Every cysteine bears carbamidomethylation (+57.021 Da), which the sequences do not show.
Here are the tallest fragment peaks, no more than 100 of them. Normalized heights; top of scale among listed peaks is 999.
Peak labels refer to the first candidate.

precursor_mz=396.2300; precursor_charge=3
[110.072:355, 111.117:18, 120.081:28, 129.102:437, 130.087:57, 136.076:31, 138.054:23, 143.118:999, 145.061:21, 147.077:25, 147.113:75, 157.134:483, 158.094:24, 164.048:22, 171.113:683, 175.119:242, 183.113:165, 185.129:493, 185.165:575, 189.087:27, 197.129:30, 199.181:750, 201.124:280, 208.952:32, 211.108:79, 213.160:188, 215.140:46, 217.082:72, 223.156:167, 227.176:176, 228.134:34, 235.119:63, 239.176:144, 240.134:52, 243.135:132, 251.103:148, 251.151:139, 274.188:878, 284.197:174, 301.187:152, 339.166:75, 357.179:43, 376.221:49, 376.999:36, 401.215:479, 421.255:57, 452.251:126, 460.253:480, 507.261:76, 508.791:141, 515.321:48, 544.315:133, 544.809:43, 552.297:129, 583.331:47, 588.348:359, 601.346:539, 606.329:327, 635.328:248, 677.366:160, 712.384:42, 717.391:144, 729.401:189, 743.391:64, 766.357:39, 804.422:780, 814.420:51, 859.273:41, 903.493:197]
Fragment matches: 175.119 (y1), 274.188 (y2), 460.253 (y4), 588.348 (y5), 717.391 (y6), 804.422 (y7), 903.493 (y8), 452.251 (y8²⁺), 508.791 (y9²⁺), 544.315 (y10²⁺), 171.113 (b2), 284.197 (b3), 158.094 (y1-NH3), 143.118 (a2)
Top hit: VAIVSEKGEVR, probability 99%
Modified residues: none
Calculated mass: 1185.6717 Da
Mass error: -3.0 ppm
Matched intensity: 39%
From protein: Kinesin-like protein KIF1B (KIF1B, O60333)
Location: 993-1003
Species: Homo sapiens
Neutral mass: 1185.668 Da
Order not shown by the fragments: G8-E9

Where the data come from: The sample was obtained from Homo sapiens. Proteins were cut into peptides with trypsin. Fragmented using HCD.